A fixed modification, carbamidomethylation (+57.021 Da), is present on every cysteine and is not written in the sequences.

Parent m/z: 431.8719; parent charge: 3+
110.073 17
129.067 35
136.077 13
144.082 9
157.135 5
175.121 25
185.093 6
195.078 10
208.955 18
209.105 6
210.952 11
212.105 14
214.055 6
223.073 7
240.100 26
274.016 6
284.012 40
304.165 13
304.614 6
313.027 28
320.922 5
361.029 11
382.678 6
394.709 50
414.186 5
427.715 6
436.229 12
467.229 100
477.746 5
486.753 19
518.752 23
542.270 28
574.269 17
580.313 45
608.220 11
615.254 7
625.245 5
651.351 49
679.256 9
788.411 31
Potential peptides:
1) EQTM(ox)HAIYER	very strong, 99%
Modified residues: oxidation on M4
Elemental formula: C54H84N16O19S
Bond coverage: 7 of 9
Protein: Malonyl-CoA-acyl carrier protein transacylase, mitochondrial (MCAT, Q8IVS2)
Taxon: Homo sapiens
Residues the ladder does not order: E1-Q2, T3-M4
Interpreted peaks: 110.073 immonium H, 136.077 immonium Y, 175.121 y1, 209.105 internal HA, 240.100 b2-18, 304.165 y2, 394.709 y6(2+), 467.229 y3, 486.753 y8-64(2+), 518.752 y8(2+), 574.269 y9-17(2+), 580.313 y4, 625.245 b5-18, 651.351 y5, 788.411 y6

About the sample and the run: Derived from Homo sapiens. Fragmentation was carried out by HCD.